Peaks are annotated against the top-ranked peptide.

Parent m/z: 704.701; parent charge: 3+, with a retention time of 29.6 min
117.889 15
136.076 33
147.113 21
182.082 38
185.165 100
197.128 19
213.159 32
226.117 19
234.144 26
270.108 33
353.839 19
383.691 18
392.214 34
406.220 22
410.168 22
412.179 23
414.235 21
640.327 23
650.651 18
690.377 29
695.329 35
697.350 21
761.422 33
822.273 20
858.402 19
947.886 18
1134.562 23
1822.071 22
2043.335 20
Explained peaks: 147.113: y1 +K | 234.144: y2 +S | 392.214: y4 +SA | 690.377: y7 +NAI | 761.422: y8 +A | 1134.562: y12 | 213.159: b2 +IV | 640.327: b7 | 185.165: a2 | 197.128: internal-VP | 270.108: internal-PDG
Sequence: IVPDGSAPVAAGTTNANAISASK
Match probability: 90%
Elemental formula: C89H150N26O33; Calculated mass: 2111.0859 Da; Intensity explained: 48%; Bonds covered: 8 of 22; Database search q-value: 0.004; Order taken from the database: I1-V2, P3-A7, P8-A11, G12-N15, N17-I19, S20-A21

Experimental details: Proteolysis was carried out with trypsin. The instrument was Q Exactive HF, and the fragmentation method was HCD.